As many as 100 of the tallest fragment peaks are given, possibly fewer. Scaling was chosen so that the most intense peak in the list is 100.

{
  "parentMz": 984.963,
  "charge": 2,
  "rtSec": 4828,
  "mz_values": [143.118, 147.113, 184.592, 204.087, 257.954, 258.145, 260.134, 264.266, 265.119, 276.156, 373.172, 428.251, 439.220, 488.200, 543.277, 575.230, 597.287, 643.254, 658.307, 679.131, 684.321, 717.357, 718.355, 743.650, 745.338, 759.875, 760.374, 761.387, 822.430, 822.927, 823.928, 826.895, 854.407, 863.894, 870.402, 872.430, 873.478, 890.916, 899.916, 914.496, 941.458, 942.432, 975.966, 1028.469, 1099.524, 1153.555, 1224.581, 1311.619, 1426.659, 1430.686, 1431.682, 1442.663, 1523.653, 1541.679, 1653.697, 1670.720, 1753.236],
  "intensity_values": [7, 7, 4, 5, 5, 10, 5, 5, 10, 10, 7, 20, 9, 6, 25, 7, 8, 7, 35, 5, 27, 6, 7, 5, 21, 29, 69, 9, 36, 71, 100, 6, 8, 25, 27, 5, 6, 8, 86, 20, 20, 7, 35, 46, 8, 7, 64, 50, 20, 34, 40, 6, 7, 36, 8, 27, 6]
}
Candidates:
1. AVKEDDSPVGTWSGTYEK - 99%
Modified residues: none; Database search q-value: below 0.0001; Protein: Placenta-expressed transcript 1 protein (Plet1, Q8VEN2); Species: Mus musculus; Neutral mass: 1967.911 Da
Annotated peaks: 143.118 (a2); 147.113 (y1); 258.145 (y2-18); 265.119 (TY internal); 276.156 (y2); 373.172 (KED internal); 428.251 (b4); 439.220 (y3); 488.200 (KEDD internal); 543.277 (b5); 597.287 (y5); 658.307 (b6); 684.321 (y6); 745.338 (b7); 870.402 (y7); 890.916 (y16-18^2); 899.916 (y16^2); 941.458 (b9); 975.966 (precursor-18^2); 1028.469 (y9); 1099.524 (b11); 1224.581 (y11); 1311.619 (y12); 1426.659 (y13); 1523.653 (y14-18); 1541.679 (y14); 1653.697 (y15-17); 1670.720 (y15)

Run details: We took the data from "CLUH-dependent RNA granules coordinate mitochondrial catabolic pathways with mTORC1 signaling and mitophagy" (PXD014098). The sample was taken from Mus musculus. Conditions of this sample: material: primary hepatocytes; genotype: liver-specific Cluh knockout. Protease for the digest: trypsin. The fragmentation method was HCD, and the measurements were made on Q Exactive.